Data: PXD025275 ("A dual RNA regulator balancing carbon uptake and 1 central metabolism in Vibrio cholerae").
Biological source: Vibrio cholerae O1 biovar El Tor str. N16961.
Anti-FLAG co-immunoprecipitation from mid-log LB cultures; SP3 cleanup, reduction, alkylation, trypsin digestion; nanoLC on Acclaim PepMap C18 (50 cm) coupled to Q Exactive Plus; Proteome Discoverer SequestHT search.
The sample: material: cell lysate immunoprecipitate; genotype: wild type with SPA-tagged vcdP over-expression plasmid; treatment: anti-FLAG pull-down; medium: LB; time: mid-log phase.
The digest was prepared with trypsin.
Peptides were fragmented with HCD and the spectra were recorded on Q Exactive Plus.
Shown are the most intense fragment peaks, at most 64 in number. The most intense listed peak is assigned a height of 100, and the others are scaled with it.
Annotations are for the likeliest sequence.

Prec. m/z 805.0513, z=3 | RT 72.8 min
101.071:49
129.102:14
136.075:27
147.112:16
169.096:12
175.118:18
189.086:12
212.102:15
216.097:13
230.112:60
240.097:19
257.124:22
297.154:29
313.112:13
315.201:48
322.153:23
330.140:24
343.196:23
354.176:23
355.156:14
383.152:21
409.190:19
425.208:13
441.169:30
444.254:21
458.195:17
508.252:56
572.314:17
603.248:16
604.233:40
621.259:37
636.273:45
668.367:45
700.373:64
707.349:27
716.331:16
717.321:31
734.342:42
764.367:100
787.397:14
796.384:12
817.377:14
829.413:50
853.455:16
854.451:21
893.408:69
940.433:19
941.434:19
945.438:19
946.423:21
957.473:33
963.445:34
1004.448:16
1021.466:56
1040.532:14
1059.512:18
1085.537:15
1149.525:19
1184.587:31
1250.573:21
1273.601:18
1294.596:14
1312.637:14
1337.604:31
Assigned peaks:
101.071: a1+
136.075: imm. Y
175.118: y1+
189.086: int ST
212.102: int TQ-H2O
216.097: b2+
230.112: int TQ
257.124: int QQ
313.112: b3-NH3+
322.153: y2+
330.140: b3+
343.196: int ITQ
354.176: y6++
441.169: b4-NH3+
444.254: y4-CH4SO+
458.195: b4+
508.252: y4+
572.314: y5-CH4SO+
603.248: b5-H2O+
604.233: b5-NH3+
621.259: b5+
700.373: y7-CH4SO+
707.349: y6+
716.331: b6-H2O+
717.321: b6-NH3+
734.342: b6+
764.367: y7+
817.377: b7-H2O+
829.413: y8-CH4SO+
893.408: y8+
945.438: b8-H2O+
946.423: b8-NH3+
957.473: y9-CH4SO+
963.445: b8+
1004.448: y9-NH3+
1021.466: y9+
1059.512: b9-NH3+
1149.525: y10+
1250.573: y11+
1273.601: y12-CH4SO+
1337.604: y12+
Putative peptide: QSNQYITQISTQQEGAQSVM[+15.9949]R
Reliability: 99%
Formula: C98H161N31O38S
Precursor mass error: -0.8 ppm
Intensity explained: 72%
Bond coverage: 16 of 20
Organism: Vibrio cholerae
Stretches of unproven order: Q1-S2, T7-Q8, A16-Q17, S18-V19